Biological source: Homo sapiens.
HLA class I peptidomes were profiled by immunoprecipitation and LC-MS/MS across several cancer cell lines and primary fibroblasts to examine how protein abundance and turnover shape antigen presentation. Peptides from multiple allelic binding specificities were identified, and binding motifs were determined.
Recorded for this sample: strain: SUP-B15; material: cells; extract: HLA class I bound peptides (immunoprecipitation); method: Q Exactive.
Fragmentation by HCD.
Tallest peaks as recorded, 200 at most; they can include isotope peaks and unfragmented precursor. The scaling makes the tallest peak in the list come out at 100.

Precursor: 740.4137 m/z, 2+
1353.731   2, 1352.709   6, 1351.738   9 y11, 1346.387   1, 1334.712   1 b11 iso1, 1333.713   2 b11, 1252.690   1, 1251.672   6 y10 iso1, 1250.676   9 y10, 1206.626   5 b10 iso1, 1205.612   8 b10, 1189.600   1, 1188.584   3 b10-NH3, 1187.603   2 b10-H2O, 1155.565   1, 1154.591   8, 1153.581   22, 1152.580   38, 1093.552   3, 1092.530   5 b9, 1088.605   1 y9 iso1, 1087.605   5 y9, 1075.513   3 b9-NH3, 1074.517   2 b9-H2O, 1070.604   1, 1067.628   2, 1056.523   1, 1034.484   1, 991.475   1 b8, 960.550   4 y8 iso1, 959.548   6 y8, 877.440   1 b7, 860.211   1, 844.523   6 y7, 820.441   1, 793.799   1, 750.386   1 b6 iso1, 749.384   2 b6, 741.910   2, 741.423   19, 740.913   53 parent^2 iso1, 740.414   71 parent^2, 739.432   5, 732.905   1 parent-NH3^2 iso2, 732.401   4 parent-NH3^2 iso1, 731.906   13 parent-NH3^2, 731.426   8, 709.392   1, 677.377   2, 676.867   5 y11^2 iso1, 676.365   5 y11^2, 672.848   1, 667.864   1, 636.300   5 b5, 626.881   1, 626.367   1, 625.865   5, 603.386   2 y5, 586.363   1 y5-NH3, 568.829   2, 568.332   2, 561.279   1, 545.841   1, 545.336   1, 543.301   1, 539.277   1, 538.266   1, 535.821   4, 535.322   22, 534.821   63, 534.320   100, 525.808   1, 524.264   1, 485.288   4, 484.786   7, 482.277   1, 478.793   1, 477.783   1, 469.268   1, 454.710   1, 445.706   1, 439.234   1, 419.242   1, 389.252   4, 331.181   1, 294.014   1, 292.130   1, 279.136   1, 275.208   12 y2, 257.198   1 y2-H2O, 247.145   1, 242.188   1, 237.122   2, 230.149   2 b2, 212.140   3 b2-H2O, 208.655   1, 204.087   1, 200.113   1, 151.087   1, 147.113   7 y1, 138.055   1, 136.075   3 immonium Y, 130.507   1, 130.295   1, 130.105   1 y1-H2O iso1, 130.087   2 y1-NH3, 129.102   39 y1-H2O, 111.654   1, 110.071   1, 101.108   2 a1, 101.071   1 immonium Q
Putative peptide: KTYQDIQNTIKK
Match confidence: high, 99%
Other contenders: none found
Modified residues: none
Calculated monoisotopic mass: 1478.8093 Da
Precursor error: +2.4 ppm
Explained intensity: 46%
Source protein: DNA-directed RNA polymerase II subunit RPB1 (POLR2A, P24928)
Residues: 697-708
Measured neutral mass: 1478.813 Da
Stretches of unproven order: none